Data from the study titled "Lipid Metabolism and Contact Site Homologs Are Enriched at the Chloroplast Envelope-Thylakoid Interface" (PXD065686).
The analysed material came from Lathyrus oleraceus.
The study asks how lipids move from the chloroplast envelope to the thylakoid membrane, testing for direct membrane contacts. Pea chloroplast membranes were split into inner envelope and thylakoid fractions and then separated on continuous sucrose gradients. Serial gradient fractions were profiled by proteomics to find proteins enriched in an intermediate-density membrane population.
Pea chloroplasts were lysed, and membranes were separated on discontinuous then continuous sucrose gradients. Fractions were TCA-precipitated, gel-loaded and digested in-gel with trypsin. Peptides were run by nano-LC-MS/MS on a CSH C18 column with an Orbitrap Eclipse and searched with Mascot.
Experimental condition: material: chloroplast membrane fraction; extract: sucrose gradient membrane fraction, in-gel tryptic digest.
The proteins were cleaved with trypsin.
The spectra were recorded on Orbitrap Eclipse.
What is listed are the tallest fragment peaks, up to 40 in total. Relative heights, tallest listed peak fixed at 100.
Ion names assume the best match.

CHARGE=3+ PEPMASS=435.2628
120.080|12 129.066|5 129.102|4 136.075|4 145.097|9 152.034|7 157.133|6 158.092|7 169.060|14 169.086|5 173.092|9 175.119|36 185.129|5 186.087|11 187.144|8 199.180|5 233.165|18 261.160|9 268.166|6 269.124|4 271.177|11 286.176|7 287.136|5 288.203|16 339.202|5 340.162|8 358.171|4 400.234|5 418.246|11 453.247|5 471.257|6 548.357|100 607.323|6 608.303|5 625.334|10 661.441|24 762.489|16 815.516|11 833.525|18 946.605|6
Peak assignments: 175.119: y1 | 288.203: y2 | 548.357: y4 | 661.441: y5 | 762.489: y6 | 833.525: y7 | 946.605: y8 | 186.087: b2 | 287.136: b3 | 358.171: b4 | 471.257: b5 | 271.177: y2-17 | 418.246: y3-17 | 815.516: y7-18 | 169.060: b2-17 | 269.124: b3-18 | 340.162: b4-18 | 453.247: b5-18 | 625.334: b7-18 | 158.092: a2 | 145.097: internal-TA-28 | 157.133: internal-AI-28 | 173.092: internal-TA | 185.129: internal-AI | 233.165: internal-LF-28 | 261.160: internal-LF | 268.166: internal-TAI-18 | 286.176: internal-TAI | 120.080: F immonium
Peptide candidates:
* GQTAIATILFLR | 99%
Modifications: none | Monoisotopic mass: 1302.7660 Da | Precursor error: +0.5 ppm | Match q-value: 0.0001 | From protein: Protein FATTY ACID EXPORT 3, chloroplastic (KIW84_033921, A0A9D4XY60) | Residues: 250-261 | Protein's organism: Pisum sativum | Observed mass: 1302.767 Da